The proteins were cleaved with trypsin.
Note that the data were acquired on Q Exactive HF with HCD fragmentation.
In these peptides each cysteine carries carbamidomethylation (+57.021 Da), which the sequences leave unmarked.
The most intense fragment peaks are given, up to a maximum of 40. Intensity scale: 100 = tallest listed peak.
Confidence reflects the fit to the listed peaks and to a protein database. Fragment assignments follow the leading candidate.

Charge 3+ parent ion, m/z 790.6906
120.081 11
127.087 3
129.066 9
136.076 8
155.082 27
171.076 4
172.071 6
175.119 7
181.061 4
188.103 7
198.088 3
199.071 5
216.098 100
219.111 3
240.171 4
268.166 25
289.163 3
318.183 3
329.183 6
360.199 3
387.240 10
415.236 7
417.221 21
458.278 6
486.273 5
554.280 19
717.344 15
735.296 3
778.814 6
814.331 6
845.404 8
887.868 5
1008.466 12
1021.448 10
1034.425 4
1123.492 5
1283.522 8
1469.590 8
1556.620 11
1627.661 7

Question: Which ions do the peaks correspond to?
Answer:
b2	216.098
int PG	155.082
int IPG	268.166
y4	417.221
y5	554.280
y6	717.344
y8	1008.466
y13	1556.620
immonium F	120.081
y18^2	1021.448
int GA	129.066
y7	845.404
y12	1469.590
immonium Y	136.076
y10	1283.522
a2	188.103
y14	1627.661
int PGLF	415.236
y1	175.119
y13^2	778.814
b3	329.183
y14^2	814.331
y15^2	887.868
b2-17	199.071
int PGLFA	486.273
y9	1123.492
b2-18	198.088
y2	289.163
int PG-28	127.087
int FA	219.111
y12^2	735.296
y3	360.199
int GLF	318.183

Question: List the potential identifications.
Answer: TNIPGLFASGECDYQYHGANR - secure

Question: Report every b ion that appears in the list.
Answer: b2 and b3.

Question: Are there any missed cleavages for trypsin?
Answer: Zero missed sites.

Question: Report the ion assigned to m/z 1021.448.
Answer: Identity of m/z 1021.448: y18^2 - the last 18 residues (PGLFASGECDYQYHGANR), charge 2+.

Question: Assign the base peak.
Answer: The peak at m/z 216.098 is assigned to b2, which represents the first 2 residues (TN), charge 1+.